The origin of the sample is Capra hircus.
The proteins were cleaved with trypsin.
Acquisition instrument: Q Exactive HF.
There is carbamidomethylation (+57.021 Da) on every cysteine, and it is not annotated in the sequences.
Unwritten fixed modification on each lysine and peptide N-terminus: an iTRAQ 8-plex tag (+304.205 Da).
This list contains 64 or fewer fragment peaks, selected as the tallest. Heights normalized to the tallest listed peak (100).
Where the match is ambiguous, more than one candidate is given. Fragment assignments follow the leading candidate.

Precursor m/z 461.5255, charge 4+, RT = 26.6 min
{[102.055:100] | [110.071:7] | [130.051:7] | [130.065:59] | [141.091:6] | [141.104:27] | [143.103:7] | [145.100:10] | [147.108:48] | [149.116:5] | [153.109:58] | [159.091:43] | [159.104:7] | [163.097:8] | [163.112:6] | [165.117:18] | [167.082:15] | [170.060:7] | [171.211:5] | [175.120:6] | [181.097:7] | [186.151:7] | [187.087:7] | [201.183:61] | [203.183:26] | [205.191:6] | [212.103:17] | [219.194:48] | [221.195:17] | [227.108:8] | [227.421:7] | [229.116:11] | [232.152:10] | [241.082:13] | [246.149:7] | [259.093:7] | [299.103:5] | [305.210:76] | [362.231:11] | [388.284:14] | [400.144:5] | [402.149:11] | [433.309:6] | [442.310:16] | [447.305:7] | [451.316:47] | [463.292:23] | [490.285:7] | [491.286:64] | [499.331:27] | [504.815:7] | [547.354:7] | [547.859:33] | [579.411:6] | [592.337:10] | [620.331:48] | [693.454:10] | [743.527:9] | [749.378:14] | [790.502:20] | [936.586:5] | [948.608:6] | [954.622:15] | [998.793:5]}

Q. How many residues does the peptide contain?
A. Residues: 7.

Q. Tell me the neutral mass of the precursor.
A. The m/z less the proton mass (1.00728), all multiplied by 4, is 1842.073 Da.

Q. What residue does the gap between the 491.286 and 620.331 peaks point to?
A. Difference 129.045, in line with glutamate (E) (residue mass 129.043).

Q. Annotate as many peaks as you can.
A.
- 451.32: y1+
- 442.31: y2++
- 499.33: y3++
- 547.86: y4++
- 491.29: b1+
- 620.33: b2+
- 749.38: b3+
- 433.31: y1-H2O+
- 463.29: a1+
- 592.34: a2+
- 102.06: imm. E
- 159.09: imm. W
- 305.21: cleaved tag

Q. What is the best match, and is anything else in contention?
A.
* WEEPNKK	very strong, 99%

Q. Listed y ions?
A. y1, y2, y3 and y4.